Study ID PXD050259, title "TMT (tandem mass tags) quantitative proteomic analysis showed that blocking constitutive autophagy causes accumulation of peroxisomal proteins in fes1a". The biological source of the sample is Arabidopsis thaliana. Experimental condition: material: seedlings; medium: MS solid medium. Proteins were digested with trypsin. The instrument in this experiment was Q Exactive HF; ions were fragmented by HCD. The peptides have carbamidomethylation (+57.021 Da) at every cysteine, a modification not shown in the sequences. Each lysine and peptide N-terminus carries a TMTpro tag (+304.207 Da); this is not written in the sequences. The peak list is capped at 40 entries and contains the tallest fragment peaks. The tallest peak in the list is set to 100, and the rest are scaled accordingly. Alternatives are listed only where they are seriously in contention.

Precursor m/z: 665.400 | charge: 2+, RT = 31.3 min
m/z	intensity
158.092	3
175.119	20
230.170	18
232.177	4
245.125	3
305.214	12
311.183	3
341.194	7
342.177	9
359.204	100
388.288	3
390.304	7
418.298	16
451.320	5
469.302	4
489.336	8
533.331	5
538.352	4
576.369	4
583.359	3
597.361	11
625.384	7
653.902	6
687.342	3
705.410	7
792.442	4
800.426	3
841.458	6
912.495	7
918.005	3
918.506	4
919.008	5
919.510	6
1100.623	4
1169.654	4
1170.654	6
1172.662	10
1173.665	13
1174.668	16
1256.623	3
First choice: LASESSK 0.99
Formula: C45[13C]14H102N10[15N]4O19; Cleavages seen: 6 of 6; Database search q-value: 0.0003; Precursor neutral mass: 1328.785 Da; Order not shown by the fragments: none
Interpreted peaks:
158.092	3	unknown
175.119	20	unknown
230.170	18	unknown
232.177	4	unknown
245.125	3	unknown
305.214	12	cleaved tag
311.183	3	unknown
341.194	7	unknown
342.177	9	unknown
359.204	100	unknown
388.288	3	unknown
390.304	7	a1+
418.298	16	b1+
451.320	5	y1+
469.302	4	unknown
489.336	8	b2+
533.331	5	unknown
538.352	4	y2+
576.369	4	b3+
583.359	3	unknown
597.361	11	unknown
625.384	7	y3+
653.902	6	unknown
687.342	3	unknown
705.410	7	b4+
792.442	4	b5+
800.426	3	unknown
841.458	6	y5+
912.495	7	y6+
918.005	3	unknown
918.506	4	unknown
919.008	5	unknown
919.510	6	unknown
1100.623	4	unknown
1169.654	4	unknown
1170.654	6	unknown
1172.662	10	unknown
1173.665	13	unknown
1174.668	16	unknown
1256.623	3	unknown
Further peaks fit a co-eluting peptide: KAEQQLVNDPSR, 3+, precursor 665.05. Ions: 175.12 [y1+] | 359.20 [y3+] | 687.34 [y6+] | 800.43 [y7+] | 1256.62 [y11+]